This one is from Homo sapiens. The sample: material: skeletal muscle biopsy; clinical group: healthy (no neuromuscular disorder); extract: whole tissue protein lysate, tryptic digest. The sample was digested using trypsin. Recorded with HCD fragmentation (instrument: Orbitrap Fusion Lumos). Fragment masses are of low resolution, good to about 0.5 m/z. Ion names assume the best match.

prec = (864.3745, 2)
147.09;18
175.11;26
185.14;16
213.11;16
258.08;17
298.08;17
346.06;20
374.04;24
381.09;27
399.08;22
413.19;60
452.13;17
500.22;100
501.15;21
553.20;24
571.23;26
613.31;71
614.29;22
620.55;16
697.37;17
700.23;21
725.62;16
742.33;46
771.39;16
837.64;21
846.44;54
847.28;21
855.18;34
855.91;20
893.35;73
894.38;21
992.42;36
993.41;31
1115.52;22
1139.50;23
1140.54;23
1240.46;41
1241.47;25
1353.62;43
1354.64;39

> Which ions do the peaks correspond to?
500.22 = y4, 893.35 = y7, 613.31 = y5, 413.19 = y3, 742.33 = y6, 1240.46 = y10, 992.42 = y8, 855.18 = parent-H2O^2, 571.23 = b6-H2O, 1241.47 = y10 13C, 1139.50 = y9, 614.29 = y5 13C, 399.08 = b4-H2O, 1115.52 = b10, 894.38 = y7 13C, 501.15 = y4 13C, 147.09 = y1, 298.08 = b3-H2O, 258.08 = y2-H2O, 771.39 = y13^2

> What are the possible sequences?
EGETATFVC(triox)ELSHEK (90%)

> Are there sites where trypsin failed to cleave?
No, none.

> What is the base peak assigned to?
For m/z 500.22, the assignment is y4: the last 4 residues (SHEK), charge 1+.

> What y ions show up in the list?
y1, y3, y4, y5, y6, y7, y8, y9, y10 and y13.